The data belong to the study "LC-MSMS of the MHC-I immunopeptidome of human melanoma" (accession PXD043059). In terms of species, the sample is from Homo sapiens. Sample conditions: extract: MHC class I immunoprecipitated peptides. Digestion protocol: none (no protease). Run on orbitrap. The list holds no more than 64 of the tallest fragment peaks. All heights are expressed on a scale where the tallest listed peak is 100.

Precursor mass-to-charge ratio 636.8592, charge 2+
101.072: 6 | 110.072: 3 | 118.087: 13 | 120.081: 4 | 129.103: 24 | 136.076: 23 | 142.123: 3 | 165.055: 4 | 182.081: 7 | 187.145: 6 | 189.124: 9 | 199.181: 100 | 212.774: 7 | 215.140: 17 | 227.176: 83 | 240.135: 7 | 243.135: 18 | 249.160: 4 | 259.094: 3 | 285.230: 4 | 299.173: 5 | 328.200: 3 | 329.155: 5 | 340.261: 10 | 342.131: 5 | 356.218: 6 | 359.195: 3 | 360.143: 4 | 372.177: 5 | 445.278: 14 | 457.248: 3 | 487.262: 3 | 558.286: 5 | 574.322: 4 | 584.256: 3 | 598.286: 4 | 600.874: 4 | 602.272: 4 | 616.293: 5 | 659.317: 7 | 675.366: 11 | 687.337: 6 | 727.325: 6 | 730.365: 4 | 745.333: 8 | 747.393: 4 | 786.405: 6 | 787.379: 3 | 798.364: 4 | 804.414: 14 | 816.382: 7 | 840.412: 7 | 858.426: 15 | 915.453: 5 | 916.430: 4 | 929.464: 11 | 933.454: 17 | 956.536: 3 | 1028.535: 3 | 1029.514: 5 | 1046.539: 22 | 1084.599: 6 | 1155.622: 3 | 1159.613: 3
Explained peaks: 101.072: Q immonium; 118.087: y1; 189.124: y2; 199.181: a2; 215.140: int(LE-28); 227.176: b2; 243.135: int(LE); 259.094: int(EE); 299.173: y3-18; 328.200: int(KQA); 340.261: b3; 342.131: int(EET-18); 356.218: int(LLE); 359.195: int(TEK); 360.143: int(EET); 372.177: int(LEE); 445.278: y4; 574.322: y5; 675.366: y6; 786.405: y7-18; 787.379: y7-17; 804.414: y7; 915.453: y8-18; 916.430: y8-17; 933.454: y8; 956.536: b8; 1028.535: y9-18; 1029.514: y9-17; 1046.539: y9; 1084.599: b9; 1155.622: b10
Rank 1: LLLEETEKQAV [very high, 99%]
Formula: C56H97N13O20
Precursor mass error: +5.2 ppm
Matched intensity: 66%
Cleavages seen: 9 of 10
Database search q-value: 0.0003